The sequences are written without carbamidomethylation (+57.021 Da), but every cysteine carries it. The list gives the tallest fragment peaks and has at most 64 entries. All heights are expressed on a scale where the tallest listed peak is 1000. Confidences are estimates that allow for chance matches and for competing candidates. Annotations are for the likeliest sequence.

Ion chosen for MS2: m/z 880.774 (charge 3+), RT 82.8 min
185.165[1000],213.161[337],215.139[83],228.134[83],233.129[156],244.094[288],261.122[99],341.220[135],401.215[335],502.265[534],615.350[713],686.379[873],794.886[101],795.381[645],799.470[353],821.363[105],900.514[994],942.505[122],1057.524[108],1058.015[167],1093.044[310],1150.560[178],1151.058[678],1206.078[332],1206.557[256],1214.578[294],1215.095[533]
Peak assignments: 401.22 (y3), 502.27 (y4), 615.35 (y5), 686.38 (y6), 799.47 (y7), 900.51 (y8), 942.51 (y16++), 1057.52 (y18++), 1093.04 (y19++), 1150.56 (y20++), 1214.58 (y21++), 213.16 (b2), 341.22 (b3), 821.36 (b14++), 1206.08 (y21-NH3++), 185.17 (a2), 215.14 (int. TL), 228.13 (int. VQ), 244.09 (int. QD)
Ranking:
  IVQDADDQDRVEQEVTLALTPER - almost certain, 99%
Elemental formula: C110H182N32O43; Calculated monoisotopic mass: 2639.3039 Da; Protein match: Mammalian cell entry related domain protein (Pden_2692, A1B5I5); Residues: 340-362; Precursor neutral mass: 2639.300 Da; Order not fixed by the main ion series: I1-V2, Q8-E14, P21-R23

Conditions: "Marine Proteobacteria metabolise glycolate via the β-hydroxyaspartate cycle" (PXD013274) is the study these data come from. Species sampled: Paracoccus denitrificans PD1222. Conditions of this sample: strain: PD1222; material: cells; time: mid-exponential phase; extract: SDS lysate, tryptic peptides (SP3). enzyme=trypsin. Mass spectrometer used: Q Exactive.